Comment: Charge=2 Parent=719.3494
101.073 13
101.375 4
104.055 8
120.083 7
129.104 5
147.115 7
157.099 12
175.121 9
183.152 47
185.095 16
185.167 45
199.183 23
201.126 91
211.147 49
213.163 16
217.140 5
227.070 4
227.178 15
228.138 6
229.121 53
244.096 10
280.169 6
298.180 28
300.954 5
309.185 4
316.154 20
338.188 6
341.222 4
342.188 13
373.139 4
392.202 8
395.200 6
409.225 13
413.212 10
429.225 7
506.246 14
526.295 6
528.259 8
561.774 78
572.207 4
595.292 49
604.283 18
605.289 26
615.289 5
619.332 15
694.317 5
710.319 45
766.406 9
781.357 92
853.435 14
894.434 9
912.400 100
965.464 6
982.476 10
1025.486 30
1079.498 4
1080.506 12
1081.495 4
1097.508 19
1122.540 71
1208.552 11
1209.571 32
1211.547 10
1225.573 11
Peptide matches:
- DISPLMADGEAYR [99%]
Modifications: none
Calculated monoisotopic mass: 1436.6606 Da
Precursor error: +16.5 ppm
Explained intensity: 74%
Protein: Adenine phosphoribosyltransferase (apt, A0A2R8A0D0)
Location: 22-34
Species: Carnobacterium divergens
Fragment annotation:
175.121 → y1 +R
338.188 → y2 +Y
409.225 → y3 +A
595.292 → y5 +GE
710.319 → y6 +D
781.357 → y7 +A
912.400 → y8 +M
1025.486 → y9 +L
1122.540 → y10 +P
561.774 → y10^2
1209.571 → y11 +S
605.289 → y11^2
229.121 → b2 +DI
316.154 → b3 +S
413.212 → b4 +P
526.295 → b5 +L
392.202 → y3-NH3
395.200 → b4-H2O
201.126 → a2
157.099 → internal SP-CO
183.152 → internal PL-CO
185.095 → internal SP
211.147 → internal PL
244.096 → internal ADG
280.169 → internal ISP-H2O
298.180 → internal ISP
342.188 → internal PLM
373.139 → internal ADGE
429.225 → internal SPLM
528.259 → internal PLMAD
104.055 → imm(M)
Further peaks fit a co-eluting peptide: LVQDESFLNNMK/2 at m/z 719.37, with y1 147.115, b2 213.163, b3 341.222, y4 506.246, y5 619.332, y6 766.406, y7 853.435, y8 982.476, y9 1097.508, y10 1225.573

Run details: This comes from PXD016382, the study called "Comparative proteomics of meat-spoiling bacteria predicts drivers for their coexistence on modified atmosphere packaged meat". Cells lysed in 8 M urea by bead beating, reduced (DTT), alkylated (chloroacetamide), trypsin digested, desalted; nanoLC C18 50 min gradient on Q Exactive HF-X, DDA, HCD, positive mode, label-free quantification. Experimental condition: material: bacterial cells; medium: meat simulation medium; time: exponential growth phase. Proteins were proteolysed with trypsin. Fragmentation was carried out by HCD, with Q Exactive HF-X as the instrument.